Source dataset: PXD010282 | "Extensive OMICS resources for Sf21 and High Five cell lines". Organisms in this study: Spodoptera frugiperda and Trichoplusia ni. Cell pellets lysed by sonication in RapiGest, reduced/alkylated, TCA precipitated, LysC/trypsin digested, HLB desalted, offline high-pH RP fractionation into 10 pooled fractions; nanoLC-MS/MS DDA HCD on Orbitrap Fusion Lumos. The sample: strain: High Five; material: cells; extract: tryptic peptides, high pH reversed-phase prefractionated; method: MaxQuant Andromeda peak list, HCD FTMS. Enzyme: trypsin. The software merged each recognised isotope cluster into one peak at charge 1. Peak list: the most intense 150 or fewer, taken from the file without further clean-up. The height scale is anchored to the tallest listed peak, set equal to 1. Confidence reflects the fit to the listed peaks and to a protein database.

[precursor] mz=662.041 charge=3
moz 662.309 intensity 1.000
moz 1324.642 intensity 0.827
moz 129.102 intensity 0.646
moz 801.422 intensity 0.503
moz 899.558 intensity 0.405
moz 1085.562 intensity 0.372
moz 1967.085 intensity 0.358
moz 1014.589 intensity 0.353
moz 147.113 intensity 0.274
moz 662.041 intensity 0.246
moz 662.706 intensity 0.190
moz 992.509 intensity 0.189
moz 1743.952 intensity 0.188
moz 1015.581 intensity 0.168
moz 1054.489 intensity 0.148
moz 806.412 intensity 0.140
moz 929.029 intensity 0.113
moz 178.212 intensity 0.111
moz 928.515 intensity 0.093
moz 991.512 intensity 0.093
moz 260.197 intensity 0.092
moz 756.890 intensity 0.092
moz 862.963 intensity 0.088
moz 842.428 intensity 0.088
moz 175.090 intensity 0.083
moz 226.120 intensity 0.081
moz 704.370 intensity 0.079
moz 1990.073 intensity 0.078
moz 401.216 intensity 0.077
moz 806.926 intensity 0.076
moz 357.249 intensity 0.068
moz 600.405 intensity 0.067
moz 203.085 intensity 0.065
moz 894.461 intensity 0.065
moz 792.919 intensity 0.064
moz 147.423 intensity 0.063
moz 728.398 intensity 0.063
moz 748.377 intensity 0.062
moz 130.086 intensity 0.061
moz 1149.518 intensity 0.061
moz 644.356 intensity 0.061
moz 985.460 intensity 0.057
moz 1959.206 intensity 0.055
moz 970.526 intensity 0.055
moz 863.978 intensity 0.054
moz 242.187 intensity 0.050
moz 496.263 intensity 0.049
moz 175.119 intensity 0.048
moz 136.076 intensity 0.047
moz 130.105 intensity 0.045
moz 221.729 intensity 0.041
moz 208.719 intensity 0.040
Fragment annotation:
147.113	y1
260.197	y2
600.405	y6
357.249	y7^2
899.558	y9
1014.589	y10
928.515	y17^2
242.187	b2
728.398	b6
842.428	b7
970.526	b8
1085.562	b9
756.890	b14^2
806.412	b15^2
862.963	b16^2
129.102	y1-18
130.086	y1-17
748.377	b14-17^2
662.041	prec^3
130.105	y1-18 M+1
Interpretation: KLEQQTNKN[+0.9840]GELAGVLIK
Certainty: 0.99
Explained intensity: 40%
Backbone bonds with an ion: 12 of 17
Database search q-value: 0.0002
Source protein: Uncharacterized protein LOC113494159 isoform X1 (LOC113494159, A0A7E5VIY4)
Protein's organism: Trichoplusia ni
Measured neutral mass: 1983.101 Da
Stretches of unproven order: E3-T6, G10-E11, A13-G14